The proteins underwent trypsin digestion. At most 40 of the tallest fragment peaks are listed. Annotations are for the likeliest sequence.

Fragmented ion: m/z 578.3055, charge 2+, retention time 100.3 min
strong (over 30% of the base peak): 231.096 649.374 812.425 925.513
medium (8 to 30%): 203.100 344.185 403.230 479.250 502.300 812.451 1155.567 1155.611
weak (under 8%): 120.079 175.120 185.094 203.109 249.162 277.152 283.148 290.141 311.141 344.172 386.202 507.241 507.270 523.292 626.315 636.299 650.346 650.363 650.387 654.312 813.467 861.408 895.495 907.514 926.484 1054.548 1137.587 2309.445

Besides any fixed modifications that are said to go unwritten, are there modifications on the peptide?
Modifications to report: none.

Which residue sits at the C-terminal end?
Arginine, written R.

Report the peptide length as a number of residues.
A total of 9 residues.

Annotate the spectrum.
175.120 is y1 +R; 290.141 is y2 +D; 403.230 is y3 +I; 502.300 is y4 +V; 649.374 is y5 +F; 812.425 is y6 +Y; 925.513 is y7 +L; 1054.548 is y8 +E; 231.096 is b2 +TE; 344.185 is b3 +L; 507.241 is b4 +Y; 654.312 is b5 +F; 386.202 is y3-NH3; 907.514 is y7-H2O; 636.299 is b5-H2O; 203.100 is a2; 479.250 is a4; 626.315 is a5; 277.152 is internal-LY; 523.292 is internal-LYFV; 120.079 is imm(F)

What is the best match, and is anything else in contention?
TELYFVIDR
Estimated probability: 99%